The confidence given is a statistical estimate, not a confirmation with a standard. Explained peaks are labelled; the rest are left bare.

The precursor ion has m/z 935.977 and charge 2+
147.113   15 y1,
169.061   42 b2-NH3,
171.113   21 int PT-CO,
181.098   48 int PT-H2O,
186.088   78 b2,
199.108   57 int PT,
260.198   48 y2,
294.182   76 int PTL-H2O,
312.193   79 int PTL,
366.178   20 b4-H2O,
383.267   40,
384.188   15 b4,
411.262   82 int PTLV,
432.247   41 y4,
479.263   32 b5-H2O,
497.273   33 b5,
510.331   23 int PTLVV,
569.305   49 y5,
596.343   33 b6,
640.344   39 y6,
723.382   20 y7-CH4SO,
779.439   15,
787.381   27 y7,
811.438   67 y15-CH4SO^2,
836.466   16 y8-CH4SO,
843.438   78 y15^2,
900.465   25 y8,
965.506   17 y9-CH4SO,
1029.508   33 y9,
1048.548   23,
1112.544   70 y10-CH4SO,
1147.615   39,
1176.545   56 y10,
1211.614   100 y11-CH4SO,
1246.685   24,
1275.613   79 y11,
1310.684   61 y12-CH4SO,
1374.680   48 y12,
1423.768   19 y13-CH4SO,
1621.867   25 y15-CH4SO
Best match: GQPTLVVM[Oxidation]ELM[Oxidation]AHGDLK
Probability correct: 99%
Other possibilities: none close
PTMs: oxidation on M8 and oxidation on M11 | Molecular formula: C80H135N21O26S2 | Backbone bonds with an ion: 13 of 16 | Source protein: Insulin receptor (INSR, P06213) | Residues: 1096-1112

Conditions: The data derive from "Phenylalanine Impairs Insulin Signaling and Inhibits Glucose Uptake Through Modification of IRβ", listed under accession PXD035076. The sample is from Homo sapiens. FLAG-tagged insulin receptor expressed in HepG2 cells, anti-FLAG magnetic bead pulldown, on-bead trypsin digestion; data-dependent LC-MS/MS on Orbitrap Fusion Lumos with HCD, compared against synthetic standard peptides. Sample details: strain: HepG2; material: cells; genotype: ectopic expression of FLAG-tagged insulin receptor; extract: anti-FLAG immunoprecipitation of insulin receptor, on-bead trypsin digest. Digestion of the proteins employed trypsin. MS2 spectra: HCD, acquired on Orbitrap Fusion Lumos.